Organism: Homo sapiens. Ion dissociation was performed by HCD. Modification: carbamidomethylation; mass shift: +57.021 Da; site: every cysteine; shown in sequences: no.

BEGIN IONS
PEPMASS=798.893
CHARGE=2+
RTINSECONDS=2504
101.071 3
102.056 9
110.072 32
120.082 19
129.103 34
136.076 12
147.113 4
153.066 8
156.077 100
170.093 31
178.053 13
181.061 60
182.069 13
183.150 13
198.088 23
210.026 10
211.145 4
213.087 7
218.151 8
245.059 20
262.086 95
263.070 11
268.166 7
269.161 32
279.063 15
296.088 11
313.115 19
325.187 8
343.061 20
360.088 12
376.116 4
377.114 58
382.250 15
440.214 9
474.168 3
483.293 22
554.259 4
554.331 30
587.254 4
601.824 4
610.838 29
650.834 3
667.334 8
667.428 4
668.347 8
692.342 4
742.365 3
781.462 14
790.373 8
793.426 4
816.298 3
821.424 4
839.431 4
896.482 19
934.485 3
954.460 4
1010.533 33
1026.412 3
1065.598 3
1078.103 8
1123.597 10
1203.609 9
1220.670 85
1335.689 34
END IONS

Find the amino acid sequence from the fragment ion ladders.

Precursor at m/z 798.893 and 2+, hence neutral mass 1595.771 Da.

We read the y series from the C-terminus, starting from water plus a proton (19.018):
y1 156.077: +137.059 = H
y2 269.161: +113.084 = L/I
y3 382.250: +113.089 = L/I
y4 483.293: +101.043 = T
y5 554.331: +71.038 = A
y7 781.462: +227.131 = maybe A + R, or L/I + N, or Q + V; order not shown
y8 896.482: +115.020 = D
y9 1010.533: +114.051 = N
y11 1220.670: +210.137 = maybe L/I + P; order not shown
y12 1335.689: +115.019 = D
Last y ion to MH+: 261.09 = maybe C(+57.02) + T, or M(+15.99) + N; order not shown

Starting from a proton (1.007), the b series reads from the N-terminus:
b2 262.086: +261.079 = maybe C(+57.02) + T, or M(+15.99) + N; order not shown
b3 377.114: +115.028 = D
b4 474.168: +97.054 = P
b5 587.254: +113.086 = L/I

So far the sequence reads <261.079>DPLND<227.131>ATLLH, with masses in place of the unread parts. Each L may be isoleucine.

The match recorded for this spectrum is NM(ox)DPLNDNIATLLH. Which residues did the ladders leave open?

The gap of 261.079 is NM(ox), calculated 261.078.
The gap of 227.131 is NI, calculated 227.127.
Peptide mass: 1595.761 Da (calculated).

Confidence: 0.99
Matched peaks:
156.077 y1
262.086 b2
1220.670 y11
377.114 b3
1335.689 y12
1010.533 y9
269.161 y2
110.072 imm H
554.331 y5
610.838 y11^2
198.088 b2-64
483.293 y4
245.059 b2-17
896.482 y8
313.115 b3-64
382.250 y3
781.462 y7
183.150 internal-PL-28
360.088 b3-17
263.070 internal-M(ox)D
1123.597 y10
440.214 internal-DPLN
790.373 prec-17^2
668.347 y12^2
325.187 internal-PLN
213.087 internal-DP
211.145 internal-PL
601.824 y11-18^2
587.254 b5
554.259 internal-PLNDN
474.168 b4
1026.412 b9-17